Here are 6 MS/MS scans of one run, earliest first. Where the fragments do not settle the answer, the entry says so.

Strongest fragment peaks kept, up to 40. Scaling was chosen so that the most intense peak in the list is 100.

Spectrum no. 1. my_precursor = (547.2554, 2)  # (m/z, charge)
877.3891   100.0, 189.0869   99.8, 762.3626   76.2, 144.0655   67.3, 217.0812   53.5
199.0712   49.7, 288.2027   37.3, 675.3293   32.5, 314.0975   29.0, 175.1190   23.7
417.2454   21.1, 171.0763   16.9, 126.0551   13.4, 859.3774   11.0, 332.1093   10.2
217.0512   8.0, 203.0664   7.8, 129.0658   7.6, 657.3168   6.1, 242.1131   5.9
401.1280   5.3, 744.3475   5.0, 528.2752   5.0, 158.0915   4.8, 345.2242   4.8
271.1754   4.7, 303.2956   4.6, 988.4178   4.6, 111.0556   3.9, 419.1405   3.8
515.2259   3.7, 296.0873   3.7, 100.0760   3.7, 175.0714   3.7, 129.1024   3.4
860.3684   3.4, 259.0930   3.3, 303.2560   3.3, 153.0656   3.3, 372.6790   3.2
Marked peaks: no ion series assigned
Top hit: unidentified
Some peaks fit a peptide that may have been co-isolated: DTDSEEEIR, charge 2, m/z 547.24; its peaks: y1 175.12, b2 217.08, y2 288.20, b3 332.11, y3 417.25, b4 419.14, y5 675.33, y6 762.36, y7 877.39

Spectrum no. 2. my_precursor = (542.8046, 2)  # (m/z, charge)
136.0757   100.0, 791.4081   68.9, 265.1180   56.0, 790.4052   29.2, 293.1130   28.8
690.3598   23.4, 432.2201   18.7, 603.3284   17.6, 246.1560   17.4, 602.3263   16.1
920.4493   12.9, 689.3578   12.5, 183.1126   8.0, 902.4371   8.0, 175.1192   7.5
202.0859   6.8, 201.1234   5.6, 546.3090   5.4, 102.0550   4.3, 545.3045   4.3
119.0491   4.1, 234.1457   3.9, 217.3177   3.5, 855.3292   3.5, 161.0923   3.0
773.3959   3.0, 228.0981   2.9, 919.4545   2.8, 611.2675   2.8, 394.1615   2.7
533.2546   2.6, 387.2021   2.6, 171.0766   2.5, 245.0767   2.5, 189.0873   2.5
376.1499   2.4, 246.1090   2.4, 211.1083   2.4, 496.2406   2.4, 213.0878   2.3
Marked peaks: no ion series assigned
Top hit: not identified
Some peaks fit a peptide that may have been co-isolated: YETSGIGEAR, charge 2, m/z 541.76; its peaks: y1 175.12, y2 246.16, b2 293.11, b3 394.16, y4 432.22, y5 545.30, y6 602.33, y7 689.36, y8 790.41

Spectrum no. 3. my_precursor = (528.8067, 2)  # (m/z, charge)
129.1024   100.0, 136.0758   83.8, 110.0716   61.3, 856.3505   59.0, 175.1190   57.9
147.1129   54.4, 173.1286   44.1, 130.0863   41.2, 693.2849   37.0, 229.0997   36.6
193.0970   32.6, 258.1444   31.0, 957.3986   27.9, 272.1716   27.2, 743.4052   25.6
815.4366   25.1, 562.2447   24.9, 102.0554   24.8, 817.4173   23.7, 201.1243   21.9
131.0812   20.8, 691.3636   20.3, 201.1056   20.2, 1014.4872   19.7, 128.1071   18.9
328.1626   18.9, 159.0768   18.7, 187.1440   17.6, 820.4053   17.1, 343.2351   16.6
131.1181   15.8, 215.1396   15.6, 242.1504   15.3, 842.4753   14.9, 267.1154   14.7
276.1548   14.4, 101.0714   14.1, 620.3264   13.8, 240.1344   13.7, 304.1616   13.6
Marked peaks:
147.11 → y1 +K
343.24 → y3 +PV
743.41 → y7
842.48 → y8 +V
215.14 → b2 +LT
129.10 → y1-H2O
130.09 → y1-NH3
187.14 → a2
101.07 → imm. Q
Top hit: LTVSQGQPVK, probability 75%
Probable co-eluting peptide: VTYMEEER, charge 2, m/z 528.74; its peaks: y1 175.12, b2 201.12, y2 304.16, y4 562.24, y5 693.28, y6 856.35, y7 957.40

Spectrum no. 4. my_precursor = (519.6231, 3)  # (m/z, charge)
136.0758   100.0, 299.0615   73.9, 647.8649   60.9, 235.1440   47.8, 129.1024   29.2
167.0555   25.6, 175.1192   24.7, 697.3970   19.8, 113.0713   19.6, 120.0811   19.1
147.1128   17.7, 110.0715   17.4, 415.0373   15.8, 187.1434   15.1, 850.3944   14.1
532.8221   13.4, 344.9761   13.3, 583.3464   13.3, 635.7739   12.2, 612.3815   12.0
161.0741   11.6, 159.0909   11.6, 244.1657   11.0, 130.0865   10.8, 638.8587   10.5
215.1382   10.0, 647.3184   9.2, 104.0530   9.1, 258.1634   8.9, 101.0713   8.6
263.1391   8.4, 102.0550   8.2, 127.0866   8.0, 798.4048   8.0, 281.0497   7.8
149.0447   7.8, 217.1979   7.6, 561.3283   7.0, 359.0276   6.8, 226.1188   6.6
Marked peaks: no ion series assigned
Top hit: no confident match

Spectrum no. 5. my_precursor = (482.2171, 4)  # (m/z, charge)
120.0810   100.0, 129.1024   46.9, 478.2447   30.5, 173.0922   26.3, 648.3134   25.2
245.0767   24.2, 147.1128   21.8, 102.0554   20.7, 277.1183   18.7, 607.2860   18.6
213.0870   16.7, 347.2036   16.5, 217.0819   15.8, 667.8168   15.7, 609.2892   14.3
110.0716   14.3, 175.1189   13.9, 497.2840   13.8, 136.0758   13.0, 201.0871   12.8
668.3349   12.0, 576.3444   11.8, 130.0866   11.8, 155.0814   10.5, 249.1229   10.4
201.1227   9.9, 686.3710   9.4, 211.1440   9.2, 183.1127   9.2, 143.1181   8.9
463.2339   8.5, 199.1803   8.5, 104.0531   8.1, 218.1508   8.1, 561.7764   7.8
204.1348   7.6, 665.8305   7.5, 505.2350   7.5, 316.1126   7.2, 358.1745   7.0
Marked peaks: no ion series assigned
Top hit: unidentified

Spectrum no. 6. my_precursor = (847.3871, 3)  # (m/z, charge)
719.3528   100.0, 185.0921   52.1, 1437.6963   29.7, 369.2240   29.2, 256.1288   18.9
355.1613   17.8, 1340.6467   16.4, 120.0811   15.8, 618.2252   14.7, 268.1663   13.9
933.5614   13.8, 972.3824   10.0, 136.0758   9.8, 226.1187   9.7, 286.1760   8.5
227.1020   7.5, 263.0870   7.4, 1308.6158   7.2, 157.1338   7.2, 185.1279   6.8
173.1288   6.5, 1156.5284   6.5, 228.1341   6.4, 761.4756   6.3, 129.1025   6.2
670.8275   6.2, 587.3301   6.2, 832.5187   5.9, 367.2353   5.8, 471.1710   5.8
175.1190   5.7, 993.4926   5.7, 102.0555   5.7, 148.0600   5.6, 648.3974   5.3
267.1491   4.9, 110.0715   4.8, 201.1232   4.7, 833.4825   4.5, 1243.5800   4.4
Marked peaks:
148.06 → y1 +E
263.09 → y2 +D
618.23 → y5 +PEE
972.38 → y8 +PQE
1437.70 → b12-H2O
719.35 → b12-H2O^2+
267.15 → a2
355.16 → internal-PQE
471.17 → internal-PEED
102.06 → imm. E
120.08 → imm. F
Top hit: FFSDC[Carbamidomethyl]LKEEISVLPQEPEEDE, probability 60%
Probable co-eluting peptide: TFHETLDC[Carbamidomethyl]C[Carbamidomethyl]GSSTLTALTTSVLK, charge 3, m/z 848.08; its peaks: y6 648.40, y7 761.48, y8 832.52, y9 933.56

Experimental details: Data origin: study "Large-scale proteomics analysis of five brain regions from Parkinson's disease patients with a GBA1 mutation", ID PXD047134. Sample source (organism): Homo sapiens. Sample details: material: brain tissue; clinical group: idiopathic Parkinson's disease. Proteins were digested with trypsin. The spectra come from Q Exactive HF, and fragmentation was by HCD.